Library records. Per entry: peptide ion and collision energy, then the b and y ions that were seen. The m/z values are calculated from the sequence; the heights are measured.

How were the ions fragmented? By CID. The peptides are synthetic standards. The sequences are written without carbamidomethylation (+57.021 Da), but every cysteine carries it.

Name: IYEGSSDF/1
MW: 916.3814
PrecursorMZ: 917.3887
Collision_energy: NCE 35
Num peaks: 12
277.155 4 b2
281.113 2 y2
368.145 3 y3
406.197 8 b3
455.177 4 y4
463.219 7 b4
512.199 19 y5
550.251 11 b5
637.283 11 b6
641.241 73 y6
752.310 100 b7
804.305 10 y7

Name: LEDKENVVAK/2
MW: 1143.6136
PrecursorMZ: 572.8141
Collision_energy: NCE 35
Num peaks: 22
218.150 13 y2
243.134 10 b2
317.218 10 y3
358.161 7 b3
394.237 10 y7^2
414.709 1 b7^2
416.287 3 y4
451.751 100 y8^2
464.243 3 b8^2
486.256 5 b4
499.761 4 b9^2
516.272 22 y9^2
530.330 16 y5
615.298 6 b5
659.372 28 y6
729.341 3 b6
787.467 15 y7
828.410 9 b7
902.494 38 y8
927.478 15 b8
998.515 18 b9
1031.537 2 y9

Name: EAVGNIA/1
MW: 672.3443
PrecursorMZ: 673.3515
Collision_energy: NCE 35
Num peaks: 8
300.155 3 b3
317.182 2 y3
357.177 4 b4
374.203 6 y4
471.220 14 b5
473.272 25 y5
544.309 2 y6
584.304 100 b6

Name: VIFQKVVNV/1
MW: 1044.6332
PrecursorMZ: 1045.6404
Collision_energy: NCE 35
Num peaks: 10
360.228 1 b3
488.287 8 b4
558.361 7 y5
616.382 19 b5
686.420 5 y6
715.450 75 b6
814.519 100 b7
833.488 12 y7
928.561 42 b8
946.572 4 y8

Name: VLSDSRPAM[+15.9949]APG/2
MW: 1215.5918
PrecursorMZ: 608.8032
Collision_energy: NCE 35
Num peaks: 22
173.092 6 y2
213.160 2 b2
244.129 12 y3
300.192 4 b3
391.165 3 y4
413.725 2 b8^2
415.219 6 b4
462.202 3 y5
487.242 6 b9^2
502.251 6 b5
522.761 28 b10^2
559.254 42 y6
571.287 49 b11^2
658.352 43 b6
715.356 5 y7
755.405 2 b7
802.388 14 y8
826.442 7 b8
917.415 18 y9
973.477 31 b9
1004.447 3 y10
1044.514 100 b10

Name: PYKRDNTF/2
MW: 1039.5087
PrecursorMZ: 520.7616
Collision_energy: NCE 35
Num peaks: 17
166.086 4 y1
261.123 10 b2
267.134 5 y2
330.677 2 b5^2
381.177 7 y3
387.698 10 b6^2
389.218 3 b3
390.704 6 y6^2
438.222 100 b7^2
472.235 15 y7^2
545.319 3 b4
652.305 13 y5
660.346 31 b5
774.389 9 b6
780.400 39 y6
875.437 2 b7
943.463 12 y7

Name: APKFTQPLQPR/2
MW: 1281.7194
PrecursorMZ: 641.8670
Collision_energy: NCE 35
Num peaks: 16
272.172 11 y2
297.192 7 b3
400.230 4 y3
444.261 15 b4
513.314 1 y4
545.308 7 b5
557.822 100 y9^2
606.348 29 y10^2
610.367 46 y5
673.367 19 b6
738.426 13 y6
839.473 43 y7
883.504 3 b8
986.542 39 y8
1011.562 14 b9
1114.637 7 y9

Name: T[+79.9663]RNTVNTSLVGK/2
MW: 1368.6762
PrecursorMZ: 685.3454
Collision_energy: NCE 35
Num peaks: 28
204.134 16 y2
302.687 2 y6^2
303.203 22 y3
338.122 3 b2
383.666 1 b6^2
416.287 7 y4
434.190 2 b7^2
452.165 2 b3
459.766 2 y9^2
477.706 3 b8^2
503.319 13 y5
516.788 6 y10^2
553.213 2 b4
583.782 7 b10^2
594.838 100 y11^2
604.366 10 y6
612.293 2 b11^2
652.281 13 b5
718.409 24 y7
766.324 2 b6
817.478 3 y8
867.372 3 b7
918.525 5 y9
954.404 2 b8
1032.568 21 y10
1067.488 9 b9
1166.557 22 b10
1223.578 5 b11

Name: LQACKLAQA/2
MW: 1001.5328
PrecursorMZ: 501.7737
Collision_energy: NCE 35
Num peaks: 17
218.114 7 y2
242.150 43 b2
289.151 6 y3
313.187 13 b3
357.702 1 b6^2
381.202 1 y7^2
393.221 3 b7^2
402.235 9 y4
445.232 9 y8^2
457.250 59 b8^2
473.218 10 b4
530.330 4 y5
601.313 5 b5
690.360 16 y6
714.397 9 b6
761.397 100 y7
785.434 28 b7

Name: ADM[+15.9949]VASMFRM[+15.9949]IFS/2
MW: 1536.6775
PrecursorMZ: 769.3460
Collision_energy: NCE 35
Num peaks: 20
253.118 4 y2
504.212 4 b5
513.238 3 y4
586.748 23 b10^2
591.244 3 b6
602.796 1 y10^2
643.291 39 b11^2
669.339 8 y5
676.314 2 y11^2
716.825 100 b12^2
722.285 3 b7
733.827 2 y12^2
816.407 6 y6
869.353 3 b8
947.448 2 y7
1025.454 3 b9
1034.480 6 y8
1105.517 3 y9
1172.490 4 b10
1285.574 17 b11

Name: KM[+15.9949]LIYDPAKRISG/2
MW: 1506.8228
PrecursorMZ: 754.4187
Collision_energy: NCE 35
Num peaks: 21
276.155 2 y3
389.222 2 b3
432.257 4 y4
474.747 2 b8^2
502.306 4 b4
503.769 1 y9^2
560.352 2 y5
616.854 6 y11^2
631.389 2 y6
665.369 9 b5
673.387 7 b11^2
690.371 38 y12^2
716.903 41 b12^2
728.441 100 y7
780.396 41 b6
843.468 10 y8
1006.532 23 y9
1076.581 2 b9
1119.616 8 y10
1232.682 9 b10
1379.735 2 y12

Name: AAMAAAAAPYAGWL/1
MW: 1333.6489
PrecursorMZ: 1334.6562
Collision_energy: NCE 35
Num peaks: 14
487.233 2 b6
558.270 5 b7
629.308 20 b8
706.356 82 y6
777.393 24 y7
848.430 7 y8
889.424 14 b10
919.467 7 y9
960.461 22 b11
990.504 9 y10
1017.482 15 b12
1061.542 12 y11
1192.582 2 y12
1203.562 100 b13

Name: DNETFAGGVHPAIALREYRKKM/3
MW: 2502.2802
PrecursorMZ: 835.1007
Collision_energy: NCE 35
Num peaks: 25
359.120 2 b3
460.167 2 b4
562.349 1 y4
597.842 2 y9^2
598.770 1 b12^2
607.236 2 b5
678.273 3 b6
689.903 1 y11^2
725.413 2 y5
735.294 2 b7
738.429 19 y12^2
747.373 3 b15^2
792.316 1 b8
806.959 31 y13^2
856.493 5 y14^2
885.004 25 y15^2
889.945 1 b17^2
891.384 2 b9
913.515 100 y16^2
949.033 90 y17^2
1022.567 53 y18^2
1028.443 4 b10
1073.091 26 y19^2
1113.574 1 b20^2
1137.612 4 y20^2

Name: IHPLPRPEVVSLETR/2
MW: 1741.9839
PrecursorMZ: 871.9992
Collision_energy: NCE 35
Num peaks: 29
251.150 5 b2
276.167 21 y2
348.203 2 b3
405.209 1 y3
461.287 4 b4
515.282 1 y9^2
518.293 1 y4
605.325 3 y5
613.356 4 b11^2
641.859 12 y11^2
698.401 1 y12^2
704.394 8 y6
714.441 8 b6
734.420 2 b13^2
746.928 73 y13^2
784.943 2 b14^2
803.462 25 y7
811.494 1 b7
815.457 11 y14^2
940.536 21 b8
1029.557 41 y9
1039.605 2 b9
1138.673 5 b10
1225.705 3 b11
1282.711 6 y11
1338.789 5 b12
1467.832 100 b13
1492.848 7 y13
1568.880 5 b14